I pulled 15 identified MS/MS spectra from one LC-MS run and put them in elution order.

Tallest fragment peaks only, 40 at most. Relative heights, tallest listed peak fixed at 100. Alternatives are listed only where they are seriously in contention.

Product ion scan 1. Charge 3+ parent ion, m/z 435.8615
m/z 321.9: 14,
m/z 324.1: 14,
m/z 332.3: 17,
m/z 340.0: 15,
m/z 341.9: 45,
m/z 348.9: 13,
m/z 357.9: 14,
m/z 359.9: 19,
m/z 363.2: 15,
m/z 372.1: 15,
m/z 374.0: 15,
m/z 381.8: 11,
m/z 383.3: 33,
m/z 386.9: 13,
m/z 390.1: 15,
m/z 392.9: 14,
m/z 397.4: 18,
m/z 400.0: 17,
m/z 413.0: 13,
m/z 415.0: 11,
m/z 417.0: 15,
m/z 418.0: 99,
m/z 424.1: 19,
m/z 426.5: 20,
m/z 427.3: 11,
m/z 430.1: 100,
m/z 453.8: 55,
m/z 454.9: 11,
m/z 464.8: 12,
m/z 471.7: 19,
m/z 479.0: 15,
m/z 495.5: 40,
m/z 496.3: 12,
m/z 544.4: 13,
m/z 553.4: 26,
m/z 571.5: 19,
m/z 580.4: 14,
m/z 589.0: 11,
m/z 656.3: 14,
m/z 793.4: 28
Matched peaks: y3 +ANK (332.3); y9++ (553.4); y10++ +A (589.0); y4 or y8++ (495.5); precursor-H2O+++ (430.1)
Peptide: EADDKDHYANK (confidence 98%)
Modified residues: none

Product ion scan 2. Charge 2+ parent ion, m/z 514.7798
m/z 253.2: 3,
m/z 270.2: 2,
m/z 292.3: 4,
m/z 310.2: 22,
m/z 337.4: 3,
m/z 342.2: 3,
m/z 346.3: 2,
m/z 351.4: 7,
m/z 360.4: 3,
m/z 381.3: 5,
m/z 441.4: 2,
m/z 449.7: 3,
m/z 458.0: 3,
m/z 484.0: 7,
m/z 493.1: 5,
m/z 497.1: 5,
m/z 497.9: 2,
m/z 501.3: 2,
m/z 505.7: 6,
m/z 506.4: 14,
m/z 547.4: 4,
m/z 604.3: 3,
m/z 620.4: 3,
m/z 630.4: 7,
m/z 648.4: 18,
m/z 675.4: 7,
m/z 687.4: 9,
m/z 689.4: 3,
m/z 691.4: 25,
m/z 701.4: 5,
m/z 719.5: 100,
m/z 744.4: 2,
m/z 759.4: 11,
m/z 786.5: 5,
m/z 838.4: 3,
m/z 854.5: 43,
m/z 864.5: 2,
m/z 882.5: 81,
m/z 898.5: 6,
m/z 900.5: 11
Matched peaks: y3 +AYK (381.3); y7 (759.4); b2 +IR (270.2); b5 +GGY (547.4); b6 +T (648.4); b7 +A (719.5); b8 +Y (882.5); y2-H2O (292.3); y8-NH3 (898.5); b2-NH3 (253.2); b6-H2O (630.4); b7-H2O (701.4); b8-H2O (864.5); a6 (620.4); a7 (691.4); a8 (854.5); y2 or b3-NH3 (310.2)
Peptide: IRGGYTAYK (confidence 99%)
Modified residues: none

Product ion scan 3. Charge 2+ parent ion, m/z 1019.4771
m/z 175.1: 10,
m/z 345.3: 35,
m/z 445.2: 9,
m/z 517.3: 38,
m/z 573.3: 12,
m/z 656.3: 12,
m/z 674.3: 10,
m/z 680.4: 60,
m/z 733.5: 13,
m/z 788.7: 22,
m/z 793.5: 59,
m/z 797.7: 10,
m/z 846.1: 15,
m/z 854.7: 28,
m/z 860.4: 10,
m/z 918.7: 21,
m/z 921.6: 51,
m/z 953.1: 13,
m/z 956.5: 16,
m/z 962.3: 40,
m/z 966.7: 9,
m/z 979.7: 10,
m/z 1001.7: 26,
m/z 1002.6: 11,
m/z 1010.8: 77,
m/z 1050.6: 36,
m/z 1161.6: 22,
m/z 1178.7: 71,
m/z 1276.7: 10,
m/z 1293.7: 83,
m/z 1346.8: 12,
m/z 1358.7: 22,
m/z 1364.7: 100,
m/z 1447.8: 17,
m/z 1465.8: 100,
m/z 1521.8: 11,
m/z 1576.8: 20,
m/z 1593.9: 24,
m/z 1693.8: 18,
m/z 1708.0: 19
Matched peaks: y3 +AVR (345.3); y5 +GD (517.3); y6 +Y (680.4); y7 +L (793.5); y8 +K (921.6); y9 +E (1050.6); y10 +Q (1178.7); y11 +D (1293.7); y12 +A (1364.7); y13 +T (1465.8); y13++ (733.5); y14 +Q (1593.9); y14++ (797.7); y15 +N (1708.0); y15++ (854.7); y17++ +GA (918.7); y18++ +S (962.3); b5 (445.2); b6 +Q (573.3); b7 +T (674.3); b9 +AD (860.4); b13 (1358.7); b14 +Y (1521.8); b16 +GD (1693.8); y10-NH3 (1161.6); y11-NH3 (1276.7); y12-H2O (1346.8); y13-H2O (1447.8); y14-NH3 (1576.8); y14-H2O++ (788.7); y18-H2O++ (953.1); b7-H2O (656.3); a2 or y1 (175.1); precursor-H2O++ (1010.8)
Peptide: DSGANQTADQEKLYGDAVR (confidence 99%)
Modified residues: none

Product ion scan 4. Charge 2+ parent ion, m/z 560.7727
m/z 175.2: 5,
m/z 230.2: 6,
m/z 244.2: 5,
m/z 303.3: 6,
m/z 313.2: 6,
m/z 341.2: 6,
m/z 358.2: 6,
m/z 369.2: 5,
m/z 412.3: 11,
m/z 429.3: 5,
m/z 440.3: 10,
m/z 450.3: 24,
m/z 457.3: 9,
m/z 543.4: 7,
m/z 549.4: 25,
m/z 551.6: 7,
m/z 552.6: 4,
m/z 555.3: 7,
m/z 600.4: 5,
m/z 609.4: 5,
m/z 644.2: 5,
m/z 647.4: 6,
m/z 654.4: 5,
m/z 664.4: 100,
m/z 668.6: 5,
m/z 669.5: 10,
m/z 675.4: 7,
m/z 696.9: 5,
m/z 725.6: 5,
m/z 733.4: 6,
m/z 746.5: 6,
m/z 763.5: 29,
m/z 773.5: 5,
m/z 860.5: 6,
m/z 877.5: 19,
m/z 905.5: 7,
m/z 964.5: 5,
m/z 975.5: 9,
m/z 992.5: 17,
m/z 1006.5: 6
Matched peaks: y1 +R (175.2); y2 +Q (303.3); y3 +F (450.3); y4 +V (549.4); y5 +D (664.4); y6 +V (763.5); y7 +N (877.5); y8 +D (992.5); b3 +GAD (244.2); b4 +N (358.2); b5 +V (457.3); y5-NH3 (647.4); y6-NH3 (746.5); y7-NH3 (860.5); y8-NH3 (975.5); b4-NH3 (341.2); b5-NH3 (440.3); b6-NH3 (555.3); b7-NH3 (654.4); a5 (429.3)
Peptide: GADNVDVFQR (confidence 99%)
Modified residues: none

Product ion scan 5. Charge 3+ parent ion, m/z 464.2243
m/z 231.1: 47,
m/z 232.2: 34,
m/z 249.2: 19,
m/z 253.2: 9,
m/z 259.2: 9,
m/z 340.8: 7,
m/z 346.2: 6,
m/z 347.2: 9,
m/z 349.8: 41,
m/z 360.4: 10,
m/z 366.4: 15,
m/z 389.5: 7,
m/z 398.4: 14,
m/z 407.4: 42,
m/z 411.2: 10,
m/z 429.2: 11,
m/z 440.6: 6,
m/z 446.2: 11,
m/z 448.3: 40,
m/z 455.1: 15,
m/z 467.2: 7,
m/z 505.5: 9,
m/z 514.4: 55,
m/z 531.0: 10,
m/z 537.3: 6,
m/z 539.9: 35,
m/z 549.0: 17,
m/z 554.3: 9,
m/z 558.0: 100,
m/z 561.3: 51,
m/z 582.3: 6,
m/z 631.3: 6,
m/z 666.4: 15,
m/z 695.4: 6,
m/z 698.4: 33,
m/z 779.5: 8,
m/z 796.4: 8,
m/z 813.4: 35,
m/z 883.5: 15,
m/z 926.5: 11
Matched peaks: y2 +GR (232.2); y3 +D (347.2); y4 +T (448.3); y5 +L (561.3); y6 +H (698.4); y6++ (349.8); y7 +D (813.4); y7++ (407.4); y8 +L (926.5); y9++ +T (514.4); y10++ +S (558.0); y11++ +F (631.3); y6-H2O++ (340.8); y7-NH3 (796.4); y7-H2O++ (398.4); y9-H2O++ (505.5); y10-H2O++ (549.0); b2-H2O (259.2); b3-H2O (346.2); a2 (249.2)
Peptide: EFSTLDHLTDGR (confidence 99%)
Modified residues: none

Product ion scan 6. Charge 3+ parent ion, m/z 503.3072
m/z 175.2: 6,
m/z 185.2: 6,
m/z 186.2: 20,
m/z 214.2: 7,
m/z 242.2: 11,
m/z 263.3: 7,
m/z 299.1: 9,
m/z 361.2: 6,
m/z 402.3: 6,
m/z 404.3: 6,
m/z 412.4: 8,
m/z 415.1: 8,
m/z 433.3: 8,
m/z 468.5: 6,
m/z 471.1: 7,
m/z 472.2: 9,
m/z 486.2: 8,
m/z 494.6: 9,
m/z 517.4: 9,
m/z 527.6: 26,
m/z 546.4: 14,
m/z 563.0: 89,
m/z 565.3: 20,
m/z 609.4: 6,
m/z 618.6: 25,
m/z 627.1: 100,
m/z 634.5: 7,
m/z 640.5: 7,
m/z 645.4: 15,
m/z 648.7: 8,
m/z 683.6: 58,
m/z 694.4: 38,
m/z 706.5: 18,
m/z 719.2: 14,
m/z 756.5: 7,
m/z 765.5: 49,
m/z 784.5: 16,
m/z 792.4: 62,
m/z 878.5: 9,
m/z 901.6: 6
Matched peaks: y1 +R (175.2); y5 (517.4); y8 +PAV (784.5); y9++ +R (471.1); y10++ +L (527.6); y11++ +A (563.0); y12++ +Q (627.1); y13++ +L (683.6); y14++ +A (719.2); b8-H2O++ (402.3)
Peptide: AALQALRPAVSGVVR (confidence 99%)
Modified residues: none

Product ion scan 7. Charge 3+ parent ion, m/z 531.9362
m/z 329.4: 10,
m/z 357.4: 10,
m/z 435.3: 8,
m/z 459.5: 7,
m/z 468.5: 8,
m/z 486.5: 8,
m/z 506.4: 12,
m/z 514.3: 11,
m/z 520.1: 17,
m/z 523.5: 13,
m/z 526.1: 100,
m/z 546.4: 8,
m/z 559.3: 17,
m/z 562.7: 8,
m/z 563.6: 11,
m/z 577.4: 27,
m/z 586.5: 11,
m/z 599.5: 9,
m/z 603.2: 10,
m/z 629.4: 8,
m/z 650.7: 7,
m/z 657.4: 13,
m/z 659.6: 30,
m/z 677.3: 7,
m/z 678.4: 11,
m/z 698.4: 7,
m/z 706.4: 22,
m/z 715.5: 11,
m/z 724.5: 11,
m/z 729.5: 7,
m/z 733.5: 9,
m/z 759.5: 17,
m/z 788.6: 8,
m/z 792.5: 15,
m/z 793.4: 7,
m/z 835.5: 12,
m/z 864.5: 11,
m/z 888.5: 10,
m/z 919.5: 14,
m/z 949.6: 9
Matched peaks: y3 +LM[Oxidation]R (435.3); y4 +A (506.4); y5 +A (577.4); y6 +E (706.4); y8 +AS (864.5); y9++ +Y (514.3); b9 (888.5); precursor-H2O+++ (526.1)
Peptide: TAPLSPYASEAALM[Oxidation]R (confidence 99%)
Modified residues: oxidation on M14

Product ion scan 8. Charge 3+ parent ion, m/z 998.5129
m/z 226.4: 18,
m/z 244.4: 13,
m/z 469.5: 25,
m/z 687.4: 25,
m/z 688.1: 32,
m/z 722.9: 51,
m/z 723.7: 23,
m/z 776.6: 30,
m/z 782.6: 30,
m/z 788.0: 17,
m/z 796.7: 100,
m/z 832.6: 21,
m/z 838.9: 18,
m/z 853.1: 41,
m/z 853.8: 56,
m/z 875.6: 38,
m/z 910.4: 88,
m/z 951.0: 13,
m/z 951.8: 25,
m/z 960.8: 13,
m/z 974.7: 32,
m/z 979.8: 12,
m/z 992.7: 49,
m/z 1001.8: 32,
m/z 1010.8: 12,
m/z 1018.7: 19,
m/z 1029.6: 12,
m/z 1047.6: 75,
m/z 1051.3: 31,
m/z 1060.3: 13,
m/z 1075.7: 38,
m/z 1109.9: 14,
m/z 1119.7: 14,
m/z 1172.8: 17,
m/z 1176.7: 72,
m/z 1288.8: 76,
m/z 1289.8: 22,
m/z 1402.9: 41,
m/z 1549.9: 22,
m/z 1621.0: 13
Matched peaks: y2 +PK (244.4); y4 +PK (469.5); y7 +GSY (776.6); y8 +V (875.6); y9 +V (974.7); y10 +T (1075.7); y11 +T (1176.7); y13 +LL (1402.9); y14 +F (1549.9); y15 +A (1621.0); b7 (910.4); b8 +H (1047.6); b11++ +PND (687.4); b12++ +A (722.9); b13++ +F (796.7); b14++ +L (853.1); b17++ +LTT (1010.8); b18++ +V (1060.3); b19++ +V (1109.9); y2-H2O (226.4); b8-H2O (1029.6); b16-H2O++ (951.0); b17-H2O++ (1001.8); b18-H2O++ (1051.3); b21-H2O++ (1172.8); precursor-H2O+++ (992.7)
Peptide: EQFRPHDHPNDAFLLTTVVGSYPKPK (confidence 99%)
Modified residues: none

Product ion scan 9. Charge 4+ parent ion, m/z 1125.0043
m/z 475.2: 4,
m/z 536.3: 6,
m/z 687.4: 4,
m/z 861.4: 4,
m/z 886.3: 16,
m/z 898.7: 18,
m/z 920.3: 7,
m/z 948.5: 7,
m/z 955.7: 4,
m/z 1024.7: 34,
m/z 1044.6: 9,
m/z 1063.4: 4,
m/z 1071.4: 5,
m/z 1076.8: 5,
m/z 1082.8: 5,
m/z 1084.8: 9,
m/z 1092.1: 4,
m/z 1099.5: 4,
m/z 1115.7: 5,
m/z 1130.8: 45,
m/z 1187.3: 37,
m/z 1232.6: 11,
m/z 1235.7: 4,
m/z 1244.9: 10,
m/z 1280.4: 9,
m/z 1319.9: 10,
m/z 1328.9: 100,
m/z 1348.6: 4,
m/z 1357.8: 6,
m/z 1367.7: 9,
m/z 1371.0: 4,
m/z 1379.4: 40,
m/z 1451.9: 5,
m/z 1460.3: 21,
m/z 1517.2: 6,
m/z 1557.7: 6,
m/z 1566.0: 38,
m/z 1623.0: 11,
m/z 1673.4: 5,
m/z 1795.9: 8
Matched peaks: y4 (536.3); y8 (948.5); y11 +LGN (1232.6); y15 (1795.9); y15++ (898.7); y17++ +HD (1024.7); y19++ +PD (1130.8); y20++ +I (1187.3); y21++ +D (1244.9); y22++ +A (1280.4); y23++ +P (1328.9); y23+++ (886.3); y24++ +T (1379.4); y26++ +LY (1517.2); y27++ +P (1566.0); y28++ +D (1623.0); y29+++ +V (1115.7); b13 (1367.7); y23-H2O++ (1319.9); y25-H2O++ (1451.9); y9-H2O or y27+++ (1044.6)
Peptide: ESFTTDTGGQEVDPLYTPADIPDHDYREDLGNPGEEPYTR (confidence 90%)
Modified residues: none

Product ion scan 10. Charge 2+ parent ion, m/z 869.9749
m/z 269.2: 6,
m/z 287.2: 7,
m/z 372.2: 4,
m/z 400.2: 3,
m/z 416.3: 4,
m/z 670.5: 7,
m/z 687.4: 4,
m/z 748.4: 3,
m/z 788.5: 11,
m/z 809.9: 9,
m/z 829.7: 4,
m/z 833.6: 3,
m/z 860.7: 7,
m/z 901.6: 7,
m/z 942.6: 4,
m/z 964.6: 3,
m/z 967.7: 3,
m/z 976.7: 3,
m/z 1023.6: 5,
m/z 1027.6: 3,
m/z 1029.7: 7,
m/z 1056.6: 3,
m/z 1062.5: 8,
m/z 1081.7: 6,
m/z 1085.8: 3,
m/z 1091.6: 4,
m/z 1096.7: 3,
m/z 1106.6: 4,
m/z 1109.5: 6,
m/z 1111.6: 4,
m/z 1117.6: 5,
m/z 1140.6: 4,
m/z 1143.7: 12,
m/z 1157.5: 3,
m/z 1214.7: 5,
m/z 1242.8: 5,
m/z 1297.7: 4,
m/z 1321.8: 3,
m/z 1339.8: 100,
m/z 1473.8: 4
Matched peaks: y7 (687.4); y8 +T (788.5); y9 +I (901.6); y10 +Q (1029.7); y11 +N (1143.7); y12 +V (1242.8); y13 +P (1339.8); b4 (287.2); b5 +I (400.2); y13-H2O (1321.8); b4-H2O (269.2); b12-NH3 (1106.6); a5 (372.2)
Peptide: GGTAIPVNQITAAAEVAR (confidence 90%)
Modified residues: none

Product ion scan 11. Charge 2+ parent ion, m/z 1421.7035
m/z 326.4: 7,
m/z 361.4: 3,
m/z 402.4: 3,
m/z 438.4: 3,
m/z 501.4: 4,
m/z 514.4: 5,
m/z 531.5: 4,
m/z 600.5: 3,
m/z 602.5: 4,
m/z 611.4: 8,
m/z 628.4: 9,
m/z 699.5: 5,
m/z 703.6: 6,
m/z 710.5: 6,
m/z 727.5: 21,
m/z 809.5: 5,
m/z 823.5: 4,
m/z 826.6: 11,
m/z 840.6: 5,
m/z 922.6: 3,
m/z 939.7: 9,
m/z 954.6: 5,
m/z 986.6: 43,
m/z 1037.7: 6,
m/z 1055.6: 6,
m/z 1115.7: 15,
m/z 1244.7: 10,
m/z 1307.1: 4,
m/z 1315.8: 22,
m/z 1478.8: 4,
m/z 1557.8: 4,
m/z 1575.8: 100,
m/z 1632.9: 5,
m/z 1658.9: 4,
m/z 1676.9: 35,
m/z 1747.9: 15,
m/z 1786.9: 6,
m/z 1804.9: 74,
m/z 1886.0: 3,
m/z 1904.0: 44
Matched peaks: y3 +EGR (361.4); y5 +AV (531.5); y6 +A (602.5); y7 +T (703.6); y10 +PGE (986.6); y11 +E (1115.7); y12 +E (1244.7); y13 +A (1315.8); y14 +Y (1478.8); y15 +P (1575.8); y16 +T (1676.9); y17 +A (1747.9); y18 +G (1804.9); y19 +V (1904.0); b8 (840.6); b9 +V (939.7); y5-NH3 (514.4); y15-H2O (1557.8); y16-H2O (1658.9); y18-H2O (1786.9); y19-H2O (1886.0); b8-NH3 (823.5); b9-NH3 (922.6)
Peptide: LVPEVGMNVVGATPYAEEPGETAAVEGR (confidence 99%)
Modified residues: none

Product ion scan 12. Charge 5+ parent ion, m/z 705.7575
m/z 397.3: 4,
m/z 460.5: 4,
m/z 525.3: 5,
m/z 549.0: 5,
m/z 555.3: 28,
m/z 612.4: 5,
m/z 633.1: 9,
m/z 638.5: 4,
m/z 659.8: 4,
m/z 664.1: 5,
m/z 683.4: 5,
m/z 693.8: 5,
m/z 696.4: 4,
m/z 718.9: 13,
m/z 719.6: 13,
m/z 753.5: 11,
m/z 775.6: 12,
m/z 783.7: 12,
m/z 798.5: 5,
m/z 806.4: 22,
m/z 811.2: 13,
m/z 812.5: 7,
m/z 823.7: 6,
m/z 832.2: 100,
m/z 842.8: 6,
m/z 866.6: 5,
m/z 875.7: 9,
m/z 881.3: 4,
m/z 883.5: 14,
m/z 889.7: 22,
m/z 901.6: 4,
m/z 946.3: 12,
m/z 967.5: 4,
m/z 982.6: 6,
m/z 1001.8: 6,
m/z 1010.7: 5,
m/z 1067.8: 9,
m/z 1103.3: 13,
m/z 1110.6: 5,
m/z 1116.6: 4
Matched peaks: y7 (806.4); y8++ +L (460.5); y11++ +TED (633.1); y13++ +GD (718.9); y14++ +E (783.7); y15++ +P (832.2); y16++ +D (889.7); y17++ +L (946.3); y19++ +DQ (1067.8); y20++ +A (1103.3); b7 (612.4); b8 +A (683.4); b9 +E (812.5); b10 +A (883.5); b11 +V (982.6); b12 +Q (1110.6); y8-H2O (901.6); y24-H2O+++ (875.7)
Peptide: ALGEIGAAEAVQPLADQLDPEGDTEDLVRPHAAR (confidence 90%)
Modified residues: none

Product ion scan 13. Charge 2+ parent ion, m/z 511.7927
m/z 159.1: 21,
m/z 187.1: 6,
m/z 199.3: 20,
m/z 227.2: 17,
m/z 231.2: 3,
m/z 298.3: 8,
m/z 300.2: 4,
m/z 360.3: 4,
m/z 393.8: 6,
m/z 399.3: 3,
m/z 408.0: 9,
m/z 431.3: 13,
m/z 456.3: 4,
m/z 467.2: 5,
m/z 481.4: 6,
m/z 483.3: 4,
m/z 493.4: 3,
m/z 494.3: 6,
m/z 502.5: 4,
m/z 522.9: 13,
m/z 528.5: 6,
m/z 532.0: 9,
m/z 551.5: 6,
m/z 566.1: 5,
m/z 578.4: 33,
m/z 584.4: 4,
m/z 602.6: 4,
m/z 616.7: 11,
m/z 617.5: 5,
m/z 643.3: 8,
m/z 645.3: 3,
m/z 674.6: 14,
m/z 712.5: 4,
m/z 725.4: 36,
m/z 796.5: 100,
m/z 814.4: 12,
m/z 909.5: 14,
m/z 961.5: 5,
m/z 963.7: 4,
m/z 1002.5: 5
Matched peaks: y3 +ANR (360.3); y4 +A (431.3); y5 +F (578.4); y6 +F (725.4); y7 +A (796.5); y8 +L (909.5); b2 +LL (227.2); b3 +A (298.3); b6-H2O (645.3); a2 (199.3)
Peptide: LLAFFAANR (confidence 99%)
Modified residues: none

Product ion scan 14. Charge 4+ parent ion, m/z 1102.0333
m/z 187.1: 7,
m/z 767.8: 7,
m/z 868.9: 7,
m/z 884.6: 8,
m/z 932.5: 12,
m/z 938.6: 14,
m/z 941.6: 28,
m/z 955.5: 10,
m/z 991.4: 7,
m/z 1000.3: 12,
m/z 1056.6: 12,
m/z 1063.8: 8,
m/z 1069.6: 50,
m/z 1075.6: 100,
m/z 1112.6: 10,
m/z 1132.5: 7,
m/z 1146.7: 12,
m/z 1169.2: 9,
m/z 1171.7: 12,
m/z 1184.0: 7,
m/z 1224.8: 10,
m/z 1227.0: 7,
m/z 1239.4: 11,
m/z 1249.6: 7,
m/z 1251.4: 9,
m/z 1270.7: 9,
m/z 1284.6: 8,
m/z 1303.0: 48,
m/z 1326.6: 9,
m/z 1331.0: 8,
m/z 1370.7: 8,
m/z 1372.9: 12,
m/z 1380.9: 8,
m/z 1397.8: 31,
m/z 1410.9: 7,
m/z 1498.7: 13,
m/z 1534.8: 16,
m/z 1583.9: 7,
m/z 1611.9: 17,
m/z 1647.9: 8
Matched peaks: y9 (941.6); y10 +D (1056.6); y11 +D (1171.7); y12 +V (1270.7); y14 +YT (1534.8); y14++ (767.8); y15 +L (1647.9); y17++ +DF (955.5); y18++ +A (991.4); y25++ (1397.8); y25+++ (932.5); y32+++ (1184.0); y33+++ +E (1227.0); y36+++ +ELA (1331.0); b14 (1498.7); b15 +L (1611.9); a2 (187.1); a15 (1583.9)
Peptide: TLAEELAELEDRGALPDDDEIEADFLYTVDDPKQAEGAIK (confidence 90%)
Modified residues: none

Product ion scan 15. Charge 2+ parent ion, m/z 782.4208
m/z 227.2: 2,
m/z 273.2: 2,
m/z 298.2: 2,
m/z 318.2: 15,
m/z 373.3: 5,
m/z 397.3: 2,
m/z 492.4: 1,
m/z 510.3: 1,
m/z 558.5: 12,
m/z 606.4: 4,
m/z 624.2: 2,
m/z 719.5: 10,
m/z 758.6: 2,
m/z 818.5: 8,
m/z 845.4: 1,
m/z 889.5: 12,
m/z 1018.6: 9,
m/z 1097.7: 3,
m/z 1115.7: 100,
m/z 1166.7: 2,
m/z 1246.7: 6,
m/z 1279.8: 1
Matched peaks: y4 (492.4); y5 +N (606.4); y6 +I (719.5); y7 +V (818.5); y8 +A (889.5); y9 +E (1018.6); y10 +P (1115.7); y10++ (558.5); y11 +M (1246.7); y11++ (624.2); b3 +LGF (318.2); b8 (845.4); y10-H2O (1097.7)
Peptide: LGFMPEAVINFLGR (confidence 99%)
Modified residues: none

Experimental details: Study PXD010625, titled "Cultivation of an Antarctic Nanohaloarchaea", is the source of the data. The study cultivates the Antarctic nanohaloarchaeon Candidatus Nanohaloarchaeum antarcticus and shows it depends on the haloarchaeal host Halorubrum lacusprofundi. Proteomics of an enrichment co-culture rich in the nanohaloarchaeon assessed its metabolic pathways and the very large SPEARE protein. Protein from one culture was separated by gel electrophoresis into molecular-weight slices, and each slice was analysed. Conditions of this sample: run type: fraction series; organism: Candidatus Nanohaloarchaeum antarcticus with Halorubrum lacusprofundi (enrichment co-culture); material: cells (whole cell protein extract); extract: SDS-PAGE gel slice, in-gel trypsin digest; fraction: gel slice 52-95 kDa. Proteins were proteolysed with trypsin. Measurements were performed with Orbitrap Fusion Lumos as the instrument. MS2 resolution: low (0.5 m/z tolerance).